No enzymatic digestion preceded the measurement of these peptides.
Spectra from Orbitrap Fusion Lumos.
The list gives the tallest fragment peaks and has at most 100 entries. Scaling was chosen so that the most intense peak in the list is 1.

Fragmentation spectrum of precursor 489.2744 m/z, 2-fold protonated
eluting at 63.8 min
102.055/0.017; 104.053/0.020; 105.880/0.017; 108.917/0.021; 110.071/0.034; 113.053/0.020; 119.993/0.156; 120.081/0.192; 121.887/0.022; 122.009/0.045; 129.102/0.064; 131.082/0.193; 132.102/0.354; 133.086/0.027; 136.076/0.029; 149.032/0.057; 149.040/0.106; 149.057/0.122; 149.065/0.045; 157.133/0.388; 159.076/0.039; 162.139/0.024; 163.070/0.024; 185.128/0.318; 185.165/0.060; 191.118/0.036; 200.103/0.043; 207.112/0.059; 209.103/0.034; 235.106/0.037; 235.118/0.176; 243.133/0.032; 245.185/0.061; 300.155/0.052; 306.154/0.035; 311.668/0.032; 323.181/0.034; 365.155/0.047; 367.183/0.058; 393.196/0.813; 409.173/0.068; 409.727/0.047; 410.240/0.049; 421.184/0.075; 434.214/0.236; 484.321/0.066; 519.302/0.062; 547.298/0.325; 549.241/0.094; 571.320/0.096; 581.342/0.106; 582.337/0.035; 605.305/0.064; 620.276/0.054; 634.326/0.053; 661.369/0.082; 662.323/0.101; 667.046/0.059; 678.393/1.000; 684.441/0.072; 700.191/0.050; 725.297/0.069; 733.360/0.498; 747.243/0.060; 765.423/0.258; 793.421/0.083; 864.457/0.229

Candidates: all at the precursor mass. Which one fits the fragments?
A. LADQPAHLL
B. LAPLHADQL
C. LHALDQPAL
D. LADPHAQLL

Select D (LADPHAQLL).

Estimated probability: 99%
Peak annotations: 132.102 -> y1+, 245.185 -> y2+, 581.342 -> y5+, 678.393 -> y6+, 793.421 -> y7+, 864.457 -> y8+, 185.128 -> b2+, 300.155 -> b3+, 605.305 -> b6+, 733.360 -> b7+, 367.183 -> b7++, 661.369 -> y6-NH3+, 157.133 -> a2+, 200.103 -> internal AQ, 209.103 -> internal HA, 235.118 -> internal PH, 306.154 -> internal PHA, 421.184 -> internal ADPH, 434.214 -> internal PHAQ, 547.298 -> internal PHAQL, 110.071 -> H immonium